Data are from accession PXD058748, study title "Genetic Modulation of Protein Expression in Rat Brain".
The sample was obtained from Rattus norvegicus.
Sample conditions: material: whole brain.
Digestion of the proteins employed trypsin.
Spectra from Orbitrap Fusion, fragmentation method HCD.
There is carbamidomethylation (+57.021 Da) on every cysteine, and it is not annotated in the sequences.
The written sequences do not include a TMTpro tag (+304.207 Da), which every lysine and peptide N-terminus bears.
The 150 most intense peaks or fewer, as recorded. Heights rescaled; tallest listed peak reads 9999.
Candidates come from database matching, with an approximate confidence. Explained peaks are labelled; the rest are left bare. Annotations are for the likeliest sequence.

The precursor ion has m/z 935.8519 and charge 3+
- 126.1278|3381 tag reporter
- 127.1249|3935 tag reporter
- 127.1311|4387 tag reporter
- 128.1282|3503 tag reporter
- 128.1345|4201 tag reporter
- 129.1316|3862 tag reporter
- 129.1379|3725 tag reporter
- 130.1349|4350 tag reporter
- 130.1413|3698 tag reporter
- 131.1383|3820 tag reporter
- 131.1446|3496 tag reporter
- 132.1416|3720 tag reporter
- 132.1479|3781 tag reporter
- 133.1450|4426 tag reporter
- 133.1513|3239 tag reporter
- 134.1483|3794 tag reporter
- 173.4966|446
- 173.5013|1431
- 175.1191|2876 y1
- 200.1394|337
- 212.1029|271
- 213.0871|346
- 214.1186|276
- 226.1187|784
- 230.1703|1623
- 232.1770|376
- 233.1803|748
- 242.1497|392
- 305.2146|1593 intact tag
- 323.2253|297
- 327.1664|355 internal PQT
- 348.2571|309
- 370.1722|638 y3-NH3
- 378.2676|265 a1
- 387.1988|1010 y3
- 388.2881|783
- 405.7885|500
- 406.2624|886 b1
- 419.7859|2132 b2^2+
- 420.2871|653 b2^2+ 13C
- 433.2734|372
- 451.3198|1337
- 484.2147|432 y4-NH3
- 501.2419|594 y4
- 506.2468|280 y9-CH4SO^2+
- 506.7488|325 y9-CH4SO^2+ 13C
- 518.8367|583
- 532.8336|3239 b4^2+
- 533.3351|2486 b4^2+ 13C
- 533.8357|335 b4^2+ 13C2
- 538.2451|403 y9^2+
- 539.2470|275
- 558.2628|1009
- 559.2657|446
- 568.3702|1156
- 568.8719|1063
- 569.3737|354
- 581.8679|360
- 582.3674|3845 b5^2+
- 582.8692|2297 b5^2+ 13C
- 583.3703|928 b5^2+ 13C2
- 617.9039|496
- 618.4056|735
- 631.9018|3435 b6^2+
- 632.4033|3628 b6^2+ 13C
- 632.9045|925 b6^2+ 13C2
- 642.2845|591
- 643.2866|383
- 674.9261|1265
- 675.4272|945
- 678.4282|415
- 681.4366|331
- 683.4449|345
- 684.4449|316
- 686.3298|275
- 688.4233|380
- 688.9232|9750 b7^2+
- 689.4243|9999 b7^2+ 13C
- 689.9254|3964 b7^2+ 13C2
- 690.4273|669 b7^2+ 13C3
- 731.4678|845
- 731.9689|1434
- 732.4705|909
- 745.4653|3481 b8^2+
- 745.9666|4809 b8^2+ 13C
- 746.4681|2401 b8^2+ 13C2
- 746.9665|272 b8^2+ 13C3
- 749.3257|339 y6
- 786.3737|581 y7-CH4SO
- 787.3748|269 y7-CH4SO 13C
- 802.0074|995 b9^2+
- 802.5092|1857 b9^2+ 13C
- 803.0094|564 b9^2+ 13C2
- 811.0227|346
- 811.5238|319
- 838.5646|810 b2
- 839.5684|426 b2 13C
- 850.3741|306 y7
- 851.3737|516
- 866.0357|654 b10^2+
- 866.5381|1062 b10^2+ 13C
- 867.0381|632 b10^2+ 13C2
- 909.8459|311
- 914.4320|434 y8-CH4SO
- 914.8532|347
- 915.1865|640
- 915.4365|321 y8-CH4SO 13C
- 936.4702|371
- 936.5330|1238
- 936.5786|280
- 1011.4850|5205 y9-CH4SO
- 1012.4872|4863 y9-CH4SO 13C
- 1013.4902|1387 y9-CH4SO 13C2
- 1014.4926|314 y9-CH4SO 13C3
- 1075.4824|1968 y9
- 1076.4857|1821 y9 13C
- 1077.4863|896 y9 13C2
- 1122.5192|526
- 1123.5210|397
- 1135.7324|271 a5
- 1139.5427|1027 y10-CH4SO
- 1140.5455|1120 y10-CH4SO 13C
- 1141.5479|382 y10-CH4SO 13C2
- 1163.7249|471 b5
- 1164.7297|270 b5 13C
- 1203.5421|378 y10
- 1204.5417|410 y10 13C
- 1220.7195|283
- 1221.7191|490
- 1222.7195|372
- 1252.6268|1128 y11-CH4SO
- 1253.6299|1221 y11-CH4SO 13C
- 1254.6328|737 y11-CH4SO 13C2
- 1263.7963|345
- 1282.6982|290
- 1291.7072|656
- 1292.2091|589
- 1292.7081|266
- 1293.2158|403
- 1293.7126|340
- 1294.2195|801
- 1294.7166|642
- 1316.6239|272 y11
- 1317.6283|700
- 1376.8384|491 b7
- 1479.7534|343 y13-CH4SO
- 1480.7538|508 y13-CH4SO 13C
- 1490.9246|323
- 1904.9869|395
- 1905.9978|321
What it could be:
* TKPEVVNILQPQTTM[+15.9949]NPDR, probability 0.99
Modifications: oxidation on M15; Error: -0.5 ppm; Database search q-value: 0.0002; Precursor neutral mass: 2804.534 Da; Residues whose order the peaks leave open: P3-E4, P11-Q12, T14-M15, P17-D18